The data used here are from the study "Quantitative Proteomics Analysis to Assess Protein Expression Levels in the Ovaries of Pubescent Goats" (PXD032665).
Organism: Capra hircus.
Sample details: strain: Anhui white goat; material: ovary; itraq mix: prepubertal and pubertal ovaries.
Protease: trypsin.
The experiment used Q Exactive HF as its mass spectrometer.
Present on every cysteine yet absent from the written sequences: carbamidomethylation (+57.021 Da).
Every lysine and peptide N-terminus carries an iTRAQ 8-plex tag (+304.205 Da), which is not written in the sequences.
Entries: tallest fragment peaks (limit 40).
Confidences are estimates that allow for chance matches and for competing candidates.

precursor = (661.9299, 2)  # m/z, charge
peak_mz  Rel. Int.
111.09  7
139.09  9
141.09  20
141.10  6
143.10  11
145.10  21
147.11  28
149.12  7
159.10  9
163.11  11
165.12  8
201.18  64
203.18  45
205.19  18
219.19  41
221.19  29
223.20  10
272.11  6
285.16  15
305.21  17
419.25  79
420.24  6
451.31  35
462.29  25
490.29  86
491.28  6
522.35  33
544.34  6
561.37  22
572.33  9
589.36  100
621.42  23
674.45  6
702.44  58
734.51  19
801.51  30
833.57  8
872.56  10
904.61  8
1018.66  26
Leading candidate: NAVIVAK
P(correct): 99%
Other candidates: -
Modified residues: only the fixed ones; Chemical formula: C46[13C]14H107N15[15N]2O15; Backbone bonds with an ion: 6 of 6; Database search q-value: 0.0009; Neutral mass: 1321.845 Da
Ion assignments:
305.21,tag ion
419.25,b1
451.31,y1
462.29,a2
490.29,b2
522.35,y2
561.37,a3
572.33,b3-NH3
589.36,b3
621.42,y3
674.45,a4
702.44,b4
734.51,y4
801.51,b5
833.57,y5
904.61,y6